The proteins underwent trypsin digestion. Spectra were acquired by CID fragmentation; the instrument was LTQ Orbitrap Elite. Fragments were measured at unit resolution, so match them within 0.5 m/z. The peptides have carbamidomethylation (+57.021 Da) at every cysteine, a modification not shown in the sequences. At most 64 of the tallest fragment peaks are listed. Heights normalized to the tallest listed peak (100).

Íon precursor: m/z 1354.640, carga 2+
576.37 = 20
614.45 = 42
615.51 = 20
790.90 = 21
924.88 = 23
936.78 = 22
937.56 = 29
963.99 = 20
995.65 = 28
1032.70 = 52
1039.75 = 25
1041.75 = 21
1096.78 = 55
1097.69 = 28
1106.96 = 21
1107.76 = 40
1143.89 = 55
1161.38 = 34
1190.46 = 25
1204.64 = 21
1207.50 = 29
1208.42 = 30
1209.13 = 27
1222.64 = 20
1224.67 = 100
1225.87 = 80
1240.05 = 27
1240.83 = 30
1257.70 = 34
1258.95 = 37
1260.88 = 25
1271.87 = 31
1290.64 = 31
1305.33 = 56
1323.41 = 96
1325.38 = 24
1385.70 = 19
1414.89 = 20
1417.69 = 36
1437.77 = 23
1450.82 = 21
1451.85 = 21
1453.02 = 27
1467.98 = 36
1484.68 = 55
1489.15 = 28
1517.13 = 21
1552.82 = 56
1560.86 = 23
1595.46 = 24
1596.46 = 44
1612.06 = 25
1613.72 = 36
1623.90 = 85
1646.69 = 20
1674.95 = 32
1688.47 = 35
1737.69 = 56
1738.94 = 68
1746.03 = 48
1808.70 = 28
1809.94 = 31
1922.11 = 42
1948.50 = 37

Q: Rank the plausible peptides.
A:
  AGDSTPEELANATQVQGDYM(ox)PIASVK (99%)

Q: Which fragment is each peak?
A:
| m/z | ion |
|---|---|
| 614.45 | y(6)+ |
| 1039.75 | y(9)+ |
| 1096.78 | y(10)+ |
| 1224.67 | y(11)+ |
| 1451.85 | y(13)+ |
| 1552.82 | y(14)+ |
| 1623.90 | y(15)+ |
| 1737.69 | y(16)+ |
| 1808.70 | y(17)+ |
| 1922.11 | y(18)+ |
| 1290.64 | y(24)++ |
| 1257.70 | b(13)+ |
| 1385.70 | b(14)+ |
| 1484.68 | b(15)+ |
| 1207.50 | y(11)-NH3+ |
| 615.51 | y(6)+ isotope |
| 1097.69 | y(10)+ isotope |

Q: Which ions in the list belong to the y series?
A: y6, y9, y10, y11, y13, y14, y15, y16, y17, y18 and y24.

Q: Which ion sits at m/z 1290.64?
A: That peak, m/z 1290.64, is y(24)++: the last 24 residues (DSTPEELANATQVQGDYMPIASVK), charge 2+.

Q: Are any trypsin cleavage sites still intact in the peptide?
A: No missed sites.

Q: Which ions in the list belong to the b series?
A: b13, b14 and b15.